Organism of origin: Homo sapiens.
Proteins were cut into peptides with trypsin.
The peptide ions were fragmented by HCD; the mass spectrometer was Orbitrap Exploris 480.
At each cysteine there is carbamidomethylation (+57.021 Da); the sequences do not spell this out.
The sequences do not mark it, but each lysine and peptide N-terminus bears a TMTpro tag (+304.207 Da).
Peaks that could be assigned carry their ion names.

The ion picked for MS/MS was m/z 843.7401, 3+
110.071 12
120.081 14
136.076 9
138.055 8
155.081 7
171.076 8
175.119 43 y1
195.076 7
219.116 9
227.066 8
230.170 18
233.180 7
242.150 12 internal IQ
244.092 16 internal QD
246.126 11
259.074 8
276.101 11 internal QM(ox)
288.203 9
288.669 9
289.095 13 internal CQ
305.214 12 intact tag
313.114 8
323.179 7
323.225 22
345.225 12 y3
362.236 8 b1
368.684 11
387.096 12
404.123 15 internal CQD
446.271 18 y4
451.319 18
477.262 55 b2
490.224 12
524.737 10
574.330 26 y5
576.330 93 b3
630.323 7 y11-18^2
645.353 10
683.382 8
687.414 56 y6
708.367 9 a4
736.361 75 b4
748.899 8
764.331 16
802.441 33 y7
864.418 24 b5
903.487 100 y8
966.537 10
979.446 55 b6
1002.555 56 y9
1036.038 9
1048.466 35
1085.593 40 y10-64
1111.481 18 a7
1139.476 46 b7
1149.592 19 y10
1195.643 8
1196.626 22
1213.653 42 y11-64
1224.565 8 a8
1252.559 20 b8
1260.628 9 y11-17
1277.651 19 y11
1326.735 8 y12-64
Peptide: GDVCQDCIQM(ox)VTDIQTAVR - 0.99
Chemical formula: C96[13C]7H174N28[15N]2O37S3; Error: -0.4 ppm; Cleavages seen: 17 of 18; Precursor neutral mass: 2528.198 Da; Cleavage: one end was not made by the enzyme; Order not fixed by the main ion series: A17-V18